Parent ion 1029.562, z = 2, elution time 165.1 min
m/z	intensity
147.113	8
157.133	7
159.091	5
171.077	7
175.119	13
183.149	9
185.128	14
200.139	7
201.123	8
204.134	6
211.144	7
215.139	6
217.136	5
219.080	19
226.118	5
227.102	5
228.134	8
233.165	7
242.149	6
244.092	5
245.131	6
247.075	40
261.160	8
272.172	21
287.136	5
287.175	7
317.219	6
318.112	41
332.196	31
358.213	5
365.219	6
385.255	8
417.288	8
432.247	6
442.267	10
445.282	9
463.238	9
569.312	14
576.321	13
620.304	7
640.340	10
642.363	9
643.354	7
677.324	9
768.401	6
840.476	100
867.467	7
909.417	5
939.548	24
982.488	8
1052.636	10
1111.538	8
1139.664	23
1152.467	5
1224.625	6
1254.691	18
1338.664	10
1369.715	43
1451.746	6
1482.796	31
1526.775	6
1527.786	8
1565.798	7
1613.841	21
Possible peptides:
- LAFLMIN[+0.9840]DSLVPNMIIPR | high
Mods: deamidation on N7; Formula: C94H156N22O25S2; Theoretical neutral mass: 2057.1053 Da; Explained intensity: 58%; Bond coverage: 13 of 17; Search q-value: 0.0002; Precursor neutral mass: 2057.109 Da; Stretches of unproven order: L1-A2, P12-I15
Fragment ions:
147.113	8	none
157.133	7	a(2)
159.091	5	none
171.077	7	none
175.119	13	y(1)
183.149	9	IP-CO internal
185.128	14	b(2)
200.139	7	none
201.123	8	SL internal
204.134	6	none
211.144	7	IP internal
215.139	6	none
217.136	5	LM-CO internal
219.080	19	none
226.118	5	none
227.102	5	none
228.134	8	none
233.165	7	FL-CO internal
242.149	6	none
244.092	5	none
245.131	6	LM internal
247.075	40	none
261.160	8	FL internal
272.172	21	y(2)
287.136	5	none
287.175	7	none
317.219	6	none
318.112	41	none
332.196	31	b(3)
358.213	5	LMI internal
365.219	6	none
385.255	8	y(3)
417.288	8	a(4)
432.247	6	none
442.267	10	none
445.282	9	b(4)
463.238	9	AFLM internal
569.312	14	PNMII internal
576.321	13	b(5)
620.304	7	none
640.340	10	none
642.363	9	none
643.354	7	none
677.324	9	none
768.401	6	none
840.476	100	y(7)
867.467	7	none
909.417	5	none
939.548	24	y(8)
982.488	8	none
1052.636	10	y(9)
1111.538	8	none
1139.664	23	y(10)
1152.467	5	none
1224.625	6	none
1254.691	18	y(11)
1338.664	10	none
1369.715	43	y(12)
1451.746	6	none
1482.796	31	y(13)
1526.775	6	none
1527.786	8	none
1565.798	7	none
1613.841	21	y(14)

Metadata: The sample was taken from Mus musculus. Recorded for this sample: genotype: wild type. Digestion was done with trypsin. The spectra come from Q Exactive Plus, and fragmentation was by HCD.